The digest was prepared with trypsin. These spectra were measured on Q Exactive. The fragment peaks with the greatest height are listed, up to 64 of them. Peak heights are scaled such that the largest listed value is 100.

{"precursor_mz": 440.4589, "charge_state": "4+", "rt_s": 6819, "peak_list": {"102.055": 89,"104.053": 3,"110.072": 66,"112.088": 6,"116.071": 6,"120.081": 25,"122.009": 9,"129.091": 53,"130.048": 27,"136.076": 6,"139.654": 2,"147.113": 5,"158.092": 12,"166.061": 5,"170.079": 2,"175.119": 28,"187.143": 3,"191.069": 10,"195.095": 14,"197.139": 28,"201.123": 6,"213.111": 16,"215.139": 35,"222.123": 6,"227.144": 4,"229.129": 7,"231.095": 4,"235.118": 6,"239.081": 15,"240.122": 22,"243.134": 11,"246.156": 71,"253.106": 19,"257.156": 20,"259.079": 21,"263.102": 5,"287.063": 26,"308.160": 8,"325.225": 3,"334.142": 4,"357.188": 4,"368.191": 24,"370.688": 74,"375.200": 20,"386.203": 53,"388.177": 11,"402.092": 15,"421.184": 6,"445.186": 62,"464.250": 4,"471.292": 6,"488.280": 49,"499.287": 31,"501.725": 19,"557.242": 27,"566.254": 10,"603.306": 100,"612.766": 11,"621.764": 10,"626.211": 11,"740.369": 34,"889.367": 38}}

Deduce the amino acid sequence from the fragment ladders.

Given a precursor m/z of 440.4589 and a charge of 4+, the neutral mass equals 1757.806 Da.

The y series goes from the C-terminus, and its starting value is water plus a proton (19.018):
y1 175.119: +156.101 = R
y2 246.156: +71.037 = A
y3 375.200: +129.044 = E
y4 488.280: +113.080 = L/I
y5 603.306: +115.026 = D
y6 740.369: +137.063 = H
y7 889.367: +148.998 = C(+45.99)
The gap from the last y ion to the whole peptide (MH+) is 869.45, which corresponds to residues left unassigned

The b series is read from the N-terminus and starts from a proton (1.007):
b2 257.156: +256.149 = a gap consistent with K + Q
b3 386.203: +129.047 = E
b4 499.287: +113.084 = L/I

From b 499.287, y 889.367 and the neutral mass: 371.17 = residues left unassigned

From these steps alone: <gap 256.149>EL<gap 371.17>C[Methylthio]HDLEAR. L is written for L/I.

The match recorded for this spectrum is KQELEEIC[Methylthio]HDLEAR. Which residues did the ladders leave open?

KQ weighs 256.154, for the gap of 256.149.
EEI weighs 371.169, for the gap of 371.17.
The whole peptide comes to 1757.808 Da, against 1757.806 measured.

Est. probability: 0.99
Ion assignments:
175.12  y1
246.16  y2
375.20  y3
488.28  y4
603.31  y5
740.37  y6
370.69  y6++
889.37  y7
445.19  y7++
501.73  y8++
566.25  y9++
257.16  b2
386.20  b3
499.29  b4
158.09  y1-NH3
229.13  y2-NH3
357.19  y3-H2O
557.24  y9-H2O++
621.76  y10-H2O++
120.08  b2-H2O++
368.19  b3-H2O
471.29  a4
215.14  EL-CO internal
243.13  EL internal
287.06  C[Methylthio]H internal
402.09  C[Methylthio]HD internal
102.06  Imm-E
110.07  Imm-H
112.09  Imm-R-NH3